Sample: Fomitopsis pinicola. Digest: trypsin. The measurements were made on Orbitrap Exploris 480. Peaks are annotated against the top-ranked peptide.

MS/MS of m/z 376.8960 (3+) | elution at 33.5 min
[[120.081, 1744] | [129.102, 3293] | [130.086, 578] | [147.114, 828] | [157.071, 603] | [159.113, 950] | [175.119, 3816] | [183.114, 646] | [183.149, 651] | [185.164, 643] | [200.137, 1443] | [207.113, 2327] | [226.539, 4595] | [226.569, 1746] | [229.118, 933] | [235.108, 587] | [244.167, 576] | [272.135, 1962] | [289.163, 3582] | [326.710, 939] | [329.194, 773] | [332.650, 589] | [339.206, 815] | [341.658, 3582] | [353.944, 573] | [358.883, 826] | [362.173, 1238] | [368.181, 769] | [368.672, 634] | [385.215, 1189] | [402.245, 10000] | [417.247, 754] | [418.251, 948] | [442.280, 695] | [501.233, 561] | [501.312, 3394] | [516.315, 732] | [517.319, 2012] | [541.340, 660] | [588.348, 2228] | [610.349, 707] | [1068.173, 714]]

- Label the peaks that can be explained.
  - y1 +R, 175.119
- y2 +N, 289.163
- y3 +L, 402.245
- y4 +V, 501.312
- y5 +S, 588.348
- b2 +AK, 200.137
- b5 +VEL, 541.340
- y2-NH3, 272.135
- y3-NH3, 385.215
- b2-NH3, 183.114
- b6-H2O, 610.349
- int(VE), 229.118

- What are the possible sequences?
  #1 AKVELSVLNR (99%)

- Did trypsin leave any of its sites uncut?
  After K2; 1 in total.

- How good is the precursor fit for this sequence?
  The deviation from the calculated m/z of 376.8960 is -0.1 ppm.

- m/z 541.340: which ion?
  The identity of the m/z 541.340 peak is b5: the first 5 residues (AKVEL), charge 1+.